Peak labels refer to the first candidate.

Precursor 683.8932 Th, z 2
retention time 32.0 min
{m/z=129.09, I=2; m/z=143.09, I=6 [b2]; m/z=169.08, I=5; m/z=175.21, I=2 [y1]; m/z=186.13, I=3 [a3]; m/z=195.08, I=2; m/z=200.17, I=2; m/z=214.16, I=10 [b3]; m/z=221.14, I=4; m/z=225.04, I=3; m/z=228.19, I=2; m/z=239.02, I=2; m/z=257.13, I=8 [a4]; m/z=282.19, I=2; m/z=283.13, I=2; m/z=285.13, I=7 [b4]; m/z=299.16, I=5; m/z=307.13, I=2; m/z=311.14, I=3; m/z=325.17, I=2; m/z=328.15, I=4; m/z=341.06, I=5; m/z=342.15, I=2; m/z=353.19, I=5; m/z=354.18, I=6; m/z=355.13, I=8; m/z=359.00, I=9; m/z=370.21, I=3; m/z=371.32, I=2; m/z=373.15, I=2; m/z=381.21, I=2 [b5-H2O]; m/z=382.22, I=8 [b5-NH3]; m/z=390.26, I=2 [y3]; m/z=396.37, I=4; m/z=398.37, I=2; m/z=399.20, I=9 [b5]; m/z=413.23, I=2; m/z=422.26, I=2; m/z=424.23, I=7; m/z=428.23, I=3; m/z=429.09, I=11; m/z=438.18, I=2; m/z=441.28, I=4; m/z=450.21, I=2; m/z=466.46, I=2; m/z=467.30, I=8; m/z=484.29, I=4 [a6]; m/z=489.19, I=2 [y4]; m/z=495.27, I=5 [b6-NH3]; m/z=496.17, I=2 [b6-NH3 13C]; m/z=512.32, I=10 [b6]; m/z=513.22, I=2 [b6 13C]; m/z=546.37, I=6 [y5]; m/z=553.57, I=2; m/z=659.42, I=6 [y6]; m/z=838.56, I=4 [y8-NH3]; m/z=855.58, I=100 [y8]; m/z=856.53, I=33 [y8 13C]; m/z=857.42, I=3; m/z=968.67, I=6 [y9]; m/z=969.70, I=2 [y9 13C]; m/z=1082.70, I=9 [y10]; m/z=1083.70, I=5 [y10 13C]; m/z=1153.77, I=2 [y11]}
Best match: AAAANIPVIGVNTR
Est. probability: 99%
Modified residues: none
Elemental formula: C59H103N19O18
Bond coverage: 10 of 13
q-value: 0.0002
Protein: Periplasmic binding protein/LacI transcriptional regulator (Ccel_1642, B8I2K0)
Measured neutral mass: 1365.772 Da
Order not shown by the fragments: P7-V8, N12-T13

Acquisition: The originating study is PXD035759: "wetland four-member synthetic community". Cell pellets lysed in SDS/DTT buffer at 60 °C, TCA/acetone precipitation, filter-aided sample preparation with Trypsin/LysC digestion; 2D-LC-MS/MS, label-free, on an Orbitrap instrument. The digesting enzyme was trypsin. Spectra were acquired by HCD fragmentation; the instrument was LTQ Orbitrap Elite. Fragment tolerance: 0.5 m/z.